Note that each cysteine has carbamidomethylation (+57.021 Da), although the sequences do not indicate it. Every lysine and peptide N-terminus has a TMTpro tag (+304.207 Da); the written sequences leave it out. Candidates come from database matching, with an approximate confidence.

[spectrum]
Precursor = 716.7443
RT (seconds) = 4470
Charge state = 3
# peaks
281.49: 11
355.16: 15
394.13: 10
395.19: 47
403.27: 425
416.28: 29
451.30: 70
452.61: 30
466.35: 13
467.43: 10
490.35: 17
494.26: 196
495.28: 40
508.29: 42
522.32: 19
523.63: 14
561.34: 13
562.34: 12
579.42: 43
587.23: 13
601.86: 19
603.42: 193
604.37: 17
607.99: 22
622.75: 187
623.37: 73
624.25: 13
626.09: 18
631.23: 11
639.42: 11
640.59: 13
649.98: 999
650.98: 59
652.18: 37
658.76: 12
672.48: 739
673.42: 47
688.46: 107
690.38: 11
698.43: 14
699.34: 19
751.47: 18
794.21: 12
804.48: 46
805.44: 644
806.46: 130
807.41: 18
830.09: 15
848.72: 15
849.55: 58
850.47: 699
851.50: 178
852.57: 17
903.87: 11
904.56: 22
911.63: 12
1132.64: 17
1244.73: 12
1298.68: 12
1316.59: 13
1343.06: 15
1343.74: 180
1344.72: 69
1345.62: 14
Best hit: AFDLVPPEAVPEQK
Reliability: almost certain, 99%
Formula: C87[13C]14H160N18[15N]4O28 | Calculated monoisotopic mass: 2147.2124 Da | Matched intensity: 77% | Backbone bonds with an ion: 5 of 13 | Residues whose order the peaks leave open: A1-V5, P6-A9, P11-E12
Fragment matches: 403.27 [y4 2+], 451.30 [y1], 452.61 [y5 2+], 579.42 [y2], 622.75 [b9 2+], 649.98 [y9 2+], 672.48 [b10 2+], 804.48 [y12-H2O 2+], 805.44 [y4], 806.46 [y4 isotope], 849.55 [b13 2+], 850.47 [b5], 851.50 [b5 isotope], 904.56 [y5], 1298.68 [y9], 1343.74 [b10], 1344.72 [b10 isotope]

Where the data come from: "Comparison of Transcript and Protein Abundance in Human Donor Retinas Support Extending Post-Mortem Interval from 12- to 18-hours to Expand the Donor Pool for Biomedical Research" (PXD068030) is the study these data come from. The analysed material came from Homo sapiens. Experimental condition: material: retina (macular punch inferior to fovea); mixed in multiplex: post-mortem interval 12 h and 18 h, 7 donors; fraction: high pH fraction 26% acetonitrile. Protease: trypsin. Setup: Orbitrap Eclipse, CID. Fragment m/z values are accurate only to about 0.5.